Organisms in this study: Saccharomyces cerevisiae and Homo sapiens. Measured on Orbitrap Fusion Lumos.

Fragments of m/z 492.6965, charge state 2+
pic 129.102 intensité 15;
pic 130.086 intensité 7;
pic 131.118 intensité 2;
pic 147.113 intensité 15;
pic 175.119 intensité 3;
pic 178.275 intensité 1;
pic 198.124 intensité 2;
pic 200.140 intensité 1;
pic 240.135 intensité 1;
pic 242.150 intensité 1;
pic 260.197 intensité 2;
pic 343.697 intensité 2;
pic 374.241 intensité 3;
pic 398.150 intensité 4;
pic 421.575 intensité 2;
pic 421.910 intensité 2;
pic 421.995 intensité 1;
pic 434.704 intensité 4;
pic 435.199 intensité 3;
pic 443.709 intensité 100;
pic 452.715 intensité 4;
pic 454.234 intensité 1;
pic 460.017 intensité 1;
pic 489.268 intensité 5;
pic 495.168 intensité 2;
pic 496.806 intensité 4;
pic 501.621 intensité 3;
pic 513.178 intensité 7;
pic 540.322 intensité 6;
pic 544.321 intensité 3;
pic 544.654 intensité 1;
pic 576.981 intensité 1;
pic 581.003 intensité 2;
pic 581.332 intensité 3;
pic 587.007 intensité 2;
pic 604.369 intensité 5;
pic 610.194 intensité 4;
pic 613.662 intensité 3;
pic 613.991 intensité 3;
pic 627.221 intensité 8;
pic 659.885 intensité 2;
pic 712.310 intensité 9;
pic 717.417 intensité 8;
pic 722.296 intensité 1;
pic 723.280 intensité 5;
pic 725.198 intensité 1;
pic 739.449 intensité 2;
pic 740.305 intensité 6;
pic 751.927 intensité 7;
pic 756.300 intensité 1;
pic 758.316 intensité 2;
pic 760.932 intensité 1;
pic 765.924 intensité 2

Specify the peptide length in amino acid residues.
It contains 7 residues.

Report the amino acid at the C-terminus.
K, lysine.

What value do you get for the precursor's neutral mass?
Neutral mass = 2 × (m/z − 1.00728) = 983.378 Da.

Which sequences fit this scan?
KY(ph)DAS(ph)LK [confident]

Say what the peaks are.
147.113 y1 +K, 260.197 y2 +L, 725.198 b5, 129.102 y1-18, 130.086 y1-17, 758.316 y6-98, 627.221 b5-98, 740.305 b6-98, 443.709 prec-98^2

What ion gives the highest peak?
For m/z 443.709, the assignment is prec-98^2: the whole peptide after loss of phosphoric acid.

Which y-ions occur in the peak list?
y1 and y2.